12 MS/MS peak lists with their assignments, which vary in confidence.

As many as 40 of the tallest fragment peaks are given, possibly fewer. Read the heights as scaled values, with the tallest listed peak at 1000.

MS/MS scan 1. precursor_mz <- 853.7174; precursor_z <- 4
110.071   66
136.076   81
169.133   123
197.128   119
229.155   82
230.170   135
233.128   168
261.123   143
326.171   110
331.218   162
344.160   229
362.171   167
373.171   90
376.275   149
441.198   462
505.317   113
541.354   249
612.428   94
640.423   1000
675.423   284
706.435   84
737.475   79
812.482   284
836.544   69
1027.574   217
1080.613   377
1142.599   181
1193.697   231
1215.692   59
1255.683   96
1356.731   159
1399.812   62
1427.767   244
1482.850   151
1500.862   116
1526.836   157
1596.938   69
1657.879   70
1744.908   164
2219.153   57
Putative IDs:
* (tmt)-TPIVPVEDLPYTLSMVATIDSQHGIEK(tmt), 99%
Calculated mass: 3410.8413 Da
Intensity explained: 90%
Backbone bonds with an ion: 19 of 26
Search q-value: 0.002
Peak assignments:
110.071   66 [Imm-H]
136.076   81 [Imm-Y]
169.133   123 [internal VP-28]
197.128   119 [internal VP]
229.155   82 [?]
230.170   135 [cleaved tag]
233.128   168 [internal PY-28]
261.123   143 [internal PY]
326.171   110 [internal PVE]
331.218   162 [b1]
344.160   229 [internal PYT-18]
362.171   167 [internal PYT]
373.171   90 [?]
376.275   149 [y1]
441.198   462 [internal PVED]
505.317   113 [y2]
541.354   249 [b3]
612.428   94 [a4]
640.423   1000 [b4]
675.423   284 [y4]
706.435   84 [?]
737.475   79 [b5]
812.482   284 [y5]
836.544   69 [b6]
1027.574   217 [y7]
1080.613   377 [b8]
1142.599   181 [y8]
1193.697   231 [b9]
1215.692   59 [?]
1255.683   96 [y9]
1356.731   159 [y10]
1399.812   62 [?]
1427.767   244 [y11]
1482.850   151 [?]
1500.862   116 [?]
1526.836   157 [y12]
1596.938   69 [?]
1657.879   70 [y13]
1744.908   164 [y14]
2219.153   57 [y18]

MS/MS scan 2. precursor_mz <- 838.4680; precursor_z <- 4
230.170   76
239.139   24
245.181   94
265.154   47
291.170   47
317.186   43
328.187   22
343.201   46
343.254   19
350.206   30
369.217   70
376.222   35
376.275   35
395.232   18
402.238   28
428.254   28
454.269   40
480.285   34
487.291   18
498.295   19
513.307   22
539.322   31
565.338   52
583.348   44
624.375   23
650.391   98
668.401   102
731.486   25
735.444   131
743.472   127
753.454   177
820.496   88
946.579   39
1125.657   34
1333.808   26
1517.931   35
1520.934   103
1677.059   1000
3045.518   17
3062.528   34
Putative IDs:
* (tmt)-C(cam)SYVVTNGLGINVFK(tmt)DPVADPNK(tmt)R, 60%
Peak assignments:
230.170   76 [cleaved tag]
239.139   24 [?]
245.181   94 [?]
265.154   47 [?]
291.170   47 [?]
317.186   43 [?]
328.187   22 [?]
343.201   46 [?]
343.254   19 [?]
350.206   30 [?]
369.217   70 [?]
376.222   35 [?]
376.275   35 [?]
395.232   18 [?]
402.238   28 [?]
428.254   28 [?]
454.269   40 [?]
480.285   34 [?]
487.291   18 [?]
498.295   19 [?]
513.307   22 [?]
539.322   31 [?]
565.338   52 [?]
583.348   44 [?]
624.375   23 [?]
650.391   98 [?]
668.401   102 [?]
731.486   25 [?]
735.444   131 [?]
743.472   127 [y4]
753.454   177 [?]
820.496   88 [?]
946.579   39 [?]
1125.657   34 [y8]
1333.808   26 [?]
1517.931   35 [?]
1520.934   103 [?]
1677.059   1000 [?]
3045.518   17 [?]
3062.528   34 [?]

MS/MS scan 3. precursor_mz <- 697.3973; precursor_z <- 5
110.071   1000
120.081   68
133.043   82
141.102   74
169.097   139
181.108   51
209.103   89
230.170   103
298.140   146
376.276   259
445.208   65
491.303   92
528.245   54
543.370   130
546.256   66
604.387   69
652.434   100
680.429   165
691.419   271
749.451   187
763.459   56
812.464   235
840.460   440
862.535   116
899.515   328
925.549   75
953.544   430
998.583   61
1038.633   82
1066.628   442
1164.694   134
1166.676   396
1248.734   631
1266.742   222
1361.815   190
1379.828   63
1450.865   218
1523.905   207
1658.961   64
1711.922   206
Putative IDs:
* (tmt)-LLSHC(cam)LLVTLAAHLPAEFTPAVHASLDK(tmt), 99%
Calculated mass: 3481.9525 Da
Intensity explained: 90%
Backbone bonds with an ion: 17 of 27
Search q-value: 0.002
Peak assignments:
110.071   1000 [Imm-H]
120.081   68 [Imm-F]
133.043   82 [Imm-C(cam)]
141.102   74 [internal PA-28]
169.097   139 [internal PA]
181.108   51 [internal AH-28]
209.103   89 [internal AH]
230.170   103 [cleaved tag]
298.140   146 [internal PAE]
376.276   259 [y1]
445.208   65 [internal PAEF]
491.303   92 [y2]
528.245   54 [?]
543.370   130 [b3]
546.256   66 [internal PAEFT]
604.387   69 [y3]
652.434   100 [a4]
680.429   165 [b4]
691.419   271 [y4]
749.451   187 [?]
763.459   56 [?]
812.464   235 [a5]
840.460   440 [b5]
862.535   116 [?]
899.515   328 [y6]
925.549   75 [a6]
953.544   430 [b6]
998.583   61 [y7]
1038.633   82 [a7]
1066.628   442 [b7]
1164.694   134 [?]
1166.676   396 [y9]
1248.734   631 [b9-18]
1266.742   222 [b9]
1361.815   190 [b10-18]
1379.828   63 [b10]
1450.865   218 [b11]
1523.905   207 [?]
1658.961   64 [b13]
1711.922   206 [y14]

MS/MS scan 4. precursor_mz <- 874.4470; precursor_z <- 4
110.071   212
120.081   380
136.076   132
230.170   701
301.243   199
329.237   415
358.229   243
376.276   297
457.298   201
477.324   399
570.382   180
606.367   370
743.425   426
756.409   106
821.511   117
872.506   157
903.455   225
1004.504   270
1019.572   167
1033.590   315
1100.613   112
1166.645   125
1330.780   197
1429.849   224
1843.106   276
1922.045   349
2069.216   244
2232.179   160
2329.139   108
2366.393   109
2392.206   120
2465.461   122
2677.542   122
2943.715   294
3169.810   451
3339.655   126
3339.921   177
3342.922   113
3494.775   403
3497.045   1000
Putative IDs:
* (tmt)-QVIGTGSFFPK(tmt)GEDFYC(cam)VTC(cam)HETK(tmt), 99%
Calculated mass: 3493.7619 Da
Intensity explained: 55%
Backbone bonds with an ion: 15 of 23
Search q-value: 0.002
Peak assignments:
110.071   212 [Imm-H]
120.081   380 [Imm-F]
136.076   132 [Imm-Y]
230.170   701 [cleaved tag]
301.243   199 [?]
329.237   415 [?]
358.229   243 [b1]
376.276   297 [y1]
457.298   201 [b2]
477.324   399 [y2]
570.382   180 [b3]
606.367   370 [y3]
743.425   426 [y4]
756.409   106 [internal PK(tmt)GED]
821.511   117 [?]
872.506   157 [b7]
903.455   225 [y5]
1004.504   270 [y6]
1019.572   167 [b8]
1033.590   315 [?]
1100.613   112 [?]
1166.645   125 [b9]
1330.780   197 [?]
1429.849   224 [?]
1843.106   276 [?]
1922.045   349 [b14]
2069.216   244 [?]
2232.179   160 [b16]
2329.139   108 [y15]
2366.393   109 [?]
2392.206   120 [b17]
2465.461   122 [?]
2677.542   122 [?]
2943.715   294 [?]
3169.810   451 [?]
3339.655   126 [?]
3339.921   177 [?]
3342.922   113 [?]
3494.775   403 [p]
3497.045   1000 [?]

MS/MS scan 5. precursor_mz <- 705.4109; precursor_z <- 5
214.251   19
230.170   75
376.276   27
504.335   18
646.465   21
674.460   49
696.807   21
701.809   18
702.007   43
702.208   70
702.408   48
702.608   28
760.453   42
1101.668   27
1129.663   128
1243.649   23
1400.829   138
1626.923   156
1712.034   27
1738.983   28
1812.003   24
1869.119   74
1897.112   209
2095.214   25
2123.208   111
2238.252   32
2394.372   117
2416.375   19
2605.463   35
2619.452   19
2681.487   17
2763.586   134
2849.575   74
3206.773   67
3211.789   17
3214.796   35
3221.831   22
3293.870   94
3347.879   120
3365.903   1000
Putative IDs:
* (tmt)-SK(tmt)PATGEPQK(tmt)GQPEPAK(tmt)DQQQK(tmt), 90%
Calculated mass: 3522.0180 Da
Intensity explained: 52%
Backbone bonds with an ion: 9 of 21
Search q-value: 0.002
Peak assignments:
214.251   19 [?]
230.170   75 [cleaved tag]
376.276   27 [y1]
504.335   18 [y2]
646.465   21 [a2]
674.460   49 [b2]
696.807   21 [?]
701.809   18 [p-18^5]
702.007   43 [p-17^5]
702.208   70 [p-17^5 iso1]
702.408   48 [p-17^5 iso2]
702.608   28 [p-17^5 iso3]
760.453   42 [y4]
1101.668   27 [a7]
1129.663   128 [b7]
1243.649   23 [?]
1400.829   138 [y8]
1626.923   156 [y10]
1712.034   27 [b10]
1738.983   28 [?]
1812.003   24 [y12]
1869.119   74 [a12]
1897.112   209 [b12]
2095.214   25 [a14]
2123.208   111 [b14]
2238.252   32 [?]
2394.372   117 [y15]
2416.375   19 [?]
2605.463   35 [?]
2619.452   19 [?]
2681.487   17 [y18]
2763.586   134 [b18]
2849.575   74 [y20]
3206.773   67 [?]
3211.789   17 [?]
3214.796   35 [?]
3221.831   22 [?]
3293.870   94 [?]
3347.879   120 [?]
3365.903   1000 [?]

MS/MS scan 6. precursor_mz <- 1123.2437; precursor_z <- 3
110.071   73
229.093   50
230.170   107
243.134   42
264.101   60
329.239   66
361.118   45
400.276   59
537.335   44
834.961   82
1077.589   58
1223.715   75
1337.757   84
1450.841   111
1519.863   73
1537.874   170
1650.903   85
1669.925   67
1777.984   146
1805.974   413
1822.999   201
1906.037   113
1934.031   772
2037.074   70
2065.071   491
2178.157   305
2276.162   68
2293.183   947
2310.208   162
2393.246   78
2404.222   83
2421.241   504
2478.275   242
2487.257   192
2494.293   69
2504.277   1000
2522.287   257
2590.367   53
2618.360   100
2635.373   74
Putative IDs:
* (tmt)-VAHAK(tmt)EENLSMHQMLDQTLLELNNM, 99%
Calculated mass: 3366.7140 Da
Intensity explained: 87%
Backbone bonds with an ion: 17 of 24
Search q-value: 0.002
Peak assignments:
110.071   73 [Imm-H]
229.093   50 [internal NN]
230.170   107 [cleaved tag]
243.134   42 [internal LE]
264.101   60 [y2]
329.239   66 [b1]
361.118   45 [y3-17]
400.276   59 [b2]
537.335   44 [b3]
834.961   82 [b11^2]
1077.589   58 [?]
1223.715   75 [b7]
1337.757   84 [b8]
1450.841   111 [b9]
1519.863   73 [b10-18]
1537.874   170 [b10]
1650.903   85 [b11-18]
1669.925   67 [?]
1777.984   146 [a12]
1805.974   413 [b12]
1822.999   201 [?]
1906.037   113 [a13]
1934.031   772 [b13]
2037.074   70 [a14]
2065.071   491 [b14]
2178.157   305 [b15]
2276.162   68 [b16-17]
2293.183   947 [b16]
2310.208   162 [?]
2393.246   78 [a17]
2404.222   83 [b17-17]
2421.241   504 [b17]
2478.275   242 [?]
2487.257   192 [?]
2494.293   69 [a18]
2504.277   1000 [b18-18]
2522.287   257 [b18]
2590.367   53 [?]
2618.360   100 [b19-17]
2635.373   74 [b19]

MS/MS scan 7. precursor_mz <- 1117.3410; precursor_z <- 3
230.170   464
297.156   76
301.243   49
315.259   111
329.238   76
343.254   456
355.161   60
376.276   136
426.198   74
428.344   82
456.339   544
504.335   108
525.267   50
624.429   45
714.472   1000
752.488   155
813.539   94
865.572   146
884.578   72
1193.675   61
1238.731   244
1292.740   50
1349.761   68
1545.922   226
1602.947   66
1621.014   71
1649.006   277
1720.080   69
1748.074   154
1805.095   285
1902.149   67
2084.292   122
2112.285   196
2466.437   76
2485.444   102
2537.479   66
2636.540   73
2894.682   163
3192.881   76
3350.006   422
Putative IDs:
* (tmt)-LLPAQLPAEK(tmt)EVGPPLPQEAVPLQK(tmt), 99%
Calculated mass: 3348.9993 Da
Intensity explained: 94%
Backbone bonds with an ion: 15 of 24
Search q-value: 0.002
Peak assignments:
230.170   464 [cleaved tag]
297.156   76 [internal PAQ]
301.243   49 [?]
315.259   111 [a1]
329.238   76 [?]
343.254   456 [b1]
355.161   60 [internal PQE]
376.276   136 [y1]
426.198   74 [internal PQEA]
428.344   82 [a2]
456.339   544 [b2]
504.335   108 [y2]
525.267   50 [internal PQEAV]
624.429   45 [b4]
714.472   1000 [y4]
752.488   155 [b5]
813.539   94 [y5]
865.572   146 [b6]
884.578   72 [y6]
1193.675   61 [?]
1238.731   244 [y9]
1292.740   50 [?]
1349.761   68 [?]
1545.922   226 [y12]
1602.947   66 [y13]
1621.014   71 [a11]
1649.006   277 [b11]
1720.080   69 [a12]
1748.074   154 [b12]
1805.095   285 [b13]
1902.149   67 [b14]
2084.292   122 [a16]
2112.285   196 [b16]
2466.437   76 [b19]
2485.444   102 [y19]
2537.479   66 [b20]
2636.540   73 [b21]
2894.682   163 [y23]
3192.881   76 [?]
3350.006   422 [p]

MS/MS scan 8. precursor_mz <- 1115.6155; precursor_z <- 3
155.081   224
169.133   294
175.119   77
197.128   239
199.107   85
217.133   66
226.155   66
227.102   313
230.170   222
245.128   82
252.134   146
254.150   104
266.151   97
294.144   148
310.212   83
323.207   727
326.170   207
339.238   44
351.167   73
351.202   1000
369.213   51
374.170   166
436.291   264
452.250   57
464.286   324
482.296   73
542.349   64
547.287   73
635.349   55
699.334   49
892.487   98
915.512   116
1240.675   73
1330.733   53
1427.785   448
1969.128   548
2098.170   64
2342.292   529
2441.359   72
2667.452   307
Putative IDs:
* (ac)-ATPGPVIPEVPFEPSK(tmt)PPVIEGLSPTVYR, 90%
Calculated mass: 3343.8271 Da
Intensity explained: 65%
Backbone bonds with an ion: 10 of 28
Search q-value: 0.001
Peak assignments:
155.081   224 [?]
169.133   294 [?]
175.119   77 [y1]
197.128   239 [?]
199.107   85 [?]
217.133   66 [?]
226.155   66 [?]
227.102   313 [?]
230.170   222 [cleaved tag]
245.128   82 [?]
252.134   146 [internal PGP]
254.150   104 [internal GPV]
266.151   97 [?]
294.144   148 [b3-18]
310.212   83 [internal PVI]
323.207   727 [?]
326.170   207 [internal PEV]
339.238   44 [?]
351.167   73 [b4-18]
351.202   1000 [internal PGPV]
369.213   51 [?]
374.170   166 [internal PFE]
436.291   264 [?]
452.250   57 [?]
464.286   324 [internal PGPVI]
482.296   73 [?]
542.349   64 [internal PSK(tmt)]
547.287   73 [b6-18]
635.349   55 [y5]
699.334   49 [internal PEVPFE]
892.487   98 [y8]
915.512   116 [internal PFEPSK(tmt)]
1240.675   73 [?]
1330.733   53 [y12]
1427.785   448 [y13]
1969.128   548 [y16]
2098.170   64 [y17]
2342.292   529 [y19]
2441.359   72 [y20]
2667.452   307 [y22]

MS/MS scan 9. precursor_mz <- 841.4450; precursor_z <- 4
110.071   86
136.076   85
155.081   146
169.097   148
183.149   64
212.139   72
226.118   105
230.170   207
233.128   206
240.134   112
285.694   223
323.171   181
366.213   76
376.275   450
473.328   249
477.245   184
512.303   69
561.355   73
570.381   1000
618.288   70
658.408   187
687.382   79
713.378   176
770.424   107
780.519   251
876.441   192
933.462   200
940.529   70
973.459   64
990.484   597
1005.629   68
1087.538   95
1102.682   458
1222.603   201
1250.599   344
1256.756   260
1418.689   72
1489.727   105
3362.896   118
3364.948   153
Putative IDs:
* (tmt)-GPQSNYGGPYPAAPTFGSQPGPPQPLPPK(tmt), 99%
Calculated mass: 3361.7501 Da
Intensity explained: 83%
Backbone bonds with an ion: 16 of 28
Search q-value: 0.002
Peak assignments:
110.071   86 [?]
136.076   85 [Imm-Y]
155.081   146 [internal GP]
169.097   148 [internal PA]
183.149   64 [?]
212.139   72 [?]
226.118   105 [internal PQ]
230.170   207 [cleaved tag]
233.128   206 [?]
240.134   112 [internal PAA]
285.694   223 [y3^2]
323.171   181 [internal PPQ]
366.213   76 [?]
376.275   450 [y1]
473.328   249 [y2]
477.245   184 [internal PGPPQ]
512.303   69 [b3]
561.355   73 [?]
570.381   1000 [y3]
618.288   70 [internal PTFGSQ]
658.408   187 [?]
687.382   79 [?]
713.378   176 [b5]
770.424   107 [?]
780.519   251 [y5]
876.441   192 [b6]
933.462   200 [b7]
940.529   70 [?]
973.459   64 [b8-17]
990.484   597 [b8]
1005.629   68 [y7]
1087.538   95 [b9]
1102.682   458 [y8]
1222.603   201 [a10]
1250.599   344 [b10]
1256.756   260 [y10]
1418.689   72 [b12]
1489.727   105 [b13]
3362.896   118 [?]
3364.948   153 [?]

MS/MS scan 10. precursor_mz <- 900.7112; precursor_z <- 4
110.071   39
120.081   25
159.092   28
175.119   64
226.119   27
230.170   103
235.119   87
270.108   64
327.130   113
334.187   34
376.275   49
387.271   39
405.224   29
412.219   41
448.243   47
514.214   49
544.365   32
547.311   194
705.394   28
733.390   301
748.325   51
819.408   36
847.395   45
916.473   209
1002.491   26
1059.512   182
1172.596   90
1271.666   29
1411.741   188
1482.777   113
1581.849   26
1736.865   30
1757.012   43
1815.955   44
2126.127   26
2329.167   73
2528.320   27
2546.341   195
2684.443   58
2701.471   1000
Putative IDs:
* (tmt)-SMVWPGDGLVPDTAEPHVAPSPTLPSTEDVIR, 90%
Calculated mass: 3598.8180 Da
Intensity explained: 57%
Backbone bonds with an ion: 14 of 31
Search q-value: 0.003
Peak assignments:
110.071   39 [Imm-H]
120.081   25 [?]
159.092   28 [Imm-W]
175.119   64 [y1]
226.119   27 [?]
230.170   103 [cleaved tag]
235.119   87 [internal PH]
270.108   64 [internal PGD]
327.130   113 [internal PGDG]
334.187   34 [internal PHV]
376.275   49 [?]
387.271   39 [y3]
405.224   29 [internal PHVA]
412.219   41 [?]
448.243   47 [b2]
514.214   49 [internal PDTAE]
544.365   32 [?]
547.311   194 [b3]
705.394   28 [a4]
733.390   301 [b4]
748.325   51 [?]
819.408   36 [?]
847.395   45 [?]
916.473   209 [y8]
1002.491   26 [b7]
1059.512   182 [b8]
1172.596   90 [b9]
1271.666   29 [b10]
1411.741   188 [y13]
1482.777   113 [y14]
1581.849   26 [y15]
1736.865   30 [?]
1757.012   43 [?]
1815.955   44 [y17]
2126.127   26 [?]
2329.167   73 [y22]
2528.320   27 [?]
2546.341   195 [?]
2684.443   58 [?]
2701.471   1000 [?]

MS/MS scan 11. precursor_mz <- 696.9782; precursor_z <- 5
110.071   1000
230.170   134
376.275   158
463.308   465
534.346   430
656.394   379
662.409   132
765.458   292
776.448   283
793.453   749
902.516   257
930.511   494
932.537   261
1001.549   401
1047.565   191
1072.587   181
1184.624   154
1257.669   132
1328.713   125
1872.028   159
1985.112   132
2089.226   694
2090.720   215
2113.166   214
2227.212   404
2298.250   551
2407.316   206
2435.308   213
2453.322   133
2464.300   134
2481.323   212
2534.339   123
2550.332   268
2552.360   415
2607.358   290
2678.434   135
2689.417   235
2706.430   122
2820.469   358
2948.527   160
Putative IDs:
* (tmt)-LGQGAHHAAGQAGK(tmt)ELQNAHNGVNQASK(tmt), 99%
Calculated mass: 3479.8703 Da
Intensity explained: 68%
Backbone bonds with an ion: 19 of 27
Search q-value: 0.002
Peak assignments:
110.071   1000 [Imm-H]
230.170   134 [cleaved tag]
376.275   158 [y1]
463.308   465 [y2]
534.346   430 [y3]
656.394   379 [b5]
662.409   132 [y4]
765.458   292 [a6]
776.448   283 [y5]
793.453   749 [b6]
902.516   257 [a7]
930.511   494 [b7]
932.537   261 [y7]
1001.549   401 [b8]
1047.565   191 [?]
1072.587   181 [b9]
1184.624   154 [?]
1257.669   132 [b11]
1328.713   125 [b12]
1872.028   159 [b15]
1985.112   132 [b16]
2089.226   694 [?]
2090.720   215 [?]
2113.166   214 [b17]
2227.212   404 [b18]
2298.250   551 [b19]
2407.316   206 [a20]
2435.308   213 [b20]
2453.322   133 [?]
2464.300   134 [?]
2481.323   212 [?]
2534.339   123 [y21-17]
2550.332   268 [?]
2552.360   415 [?]
2607.358   290 [?]
2678.434   135 [?]
2689.417   235 [?]
2706.430   122 [?]
2820.469   358 [?]
2948.527   160 [?]

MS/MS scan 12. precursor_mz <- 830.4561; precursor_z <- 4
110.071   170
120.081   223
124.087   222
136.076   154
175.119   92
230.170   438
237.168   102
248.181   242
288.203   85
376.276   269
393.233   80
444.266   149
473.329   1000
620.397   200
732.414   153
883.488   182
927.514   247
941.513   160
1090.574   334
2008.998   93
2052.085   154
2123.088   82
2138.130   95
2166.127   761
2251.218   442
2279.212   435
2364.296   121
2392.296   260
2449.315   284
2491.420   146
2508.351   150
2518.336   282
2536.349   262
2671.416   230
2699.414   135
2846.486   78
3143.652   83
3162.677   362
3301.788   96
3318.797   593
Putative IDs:
* (tmt)-VDVFREDLC(cam)TK(tmt)TENLLGSYFPK(tmt), 99%
Calculated mass: 3317.7938 Da
Intensity explained: 77%
Backbone bonds with an ion: 11 of 21
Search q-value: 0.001
Peak assignments:
110.071   170 [?]
120.081   223 [Imm-F]
124.087   222 [?]
136.076   154 [Imm-Y]
175.119   92 [?]
230.170   438 [cleaved tag]
237.168   102 [y2^2]
248.181   242 [?]
288.203   85 [?]
376.276   269 [y1]
393.233   80 [?]
444.266   149 [b2]
473.329   1000 [y2]
620.397   200 [y3]
732.414   153 [?]
883.488   182 [?]
927.514   247 [y6]
941.513   160 [?]
1090.574   334 [b7]
2008.998   93 [?]
2052.085   154 [b13]
2123.088   82 [?]
2138.130   95 [a14]
2166.127   761 [b14]
2251.218   442 [a15]
2279.212   435 [b15]
2364.296   121 [a16]
2392.296   260 [b16]
2449.315   284 [b17]
2491.420   146 [?]
2508.351   150 [a18]
2518.336   282 [b18-18]
2536.349   262 [b18]
2671.416   230 [a19]
2699.414   135 [b19]
2846.486   78 [b20]
3143.652   83 [?]
3162.677   362 [?]
3301.788   96 [?]
3318.797   593 [p]

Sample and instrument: Sample organism: Homo sapiens. Proteolysis was carried out with trypsin. The instrument in this experiment was Q Exactive HF-X. Peaks come from MaxQuant's processed lists, in which most multiply charged fragments are given as 1+.